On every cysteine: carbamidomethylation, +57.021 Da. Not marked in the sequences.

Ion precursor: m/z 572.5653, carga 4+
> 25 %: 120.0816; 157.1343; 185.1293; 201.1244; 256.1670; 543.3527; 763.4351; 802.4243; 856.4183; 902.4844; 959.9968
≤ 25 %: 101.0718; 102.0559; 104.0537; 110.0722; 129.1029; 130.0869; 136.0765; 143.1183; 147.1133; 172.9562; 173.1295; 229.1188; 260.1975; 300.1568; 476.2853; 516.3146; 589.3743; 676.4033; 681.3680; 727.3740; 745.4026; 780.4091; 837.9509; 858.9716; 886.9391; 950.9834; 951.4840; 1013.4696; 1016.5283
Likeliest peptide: IAAIDSLNQYTRGFGHPSLVK (99%)
Modifications: none
Molecular formula: C103H163N29O30
Backbone bonds with an ion: 10 of 20
Organism: Homo sapiens
Observed mass: 2286.232 Da
Order not fixed by the main ion series: I1-A2, Y10-H16, P17-V20
Peaks accounted for:
mz,ion
157.1343,a2
185.1293,b2
959.9968,y17^2
802.4243,y14^2
120.0816,immonium F
201.1244,internal SL
902.4844,y16^2
256.1670,b3
543.3527,y5
147.1133,y1
129.1029,y1-H2O
229.1188,internal ID
110.0722,immonium H
136.0765,immonium Y
173.1295,internal SL-CO
130.0869,y1-NH3
745.4026,y13^2
858.9716,y15^2
951.4840,y17-NH3^2
681.3680,y12^2
300.1568,internal AID
101.0718,immonium Q
950.9834,y17-H2O^2

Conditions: Sample organism: Homo sapiens. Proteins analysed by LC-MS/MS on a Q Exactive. Sample conditions: method: Q Exactive, LC-MS/MS. Protein cleavage by trypsin. Dissociation method: HCD.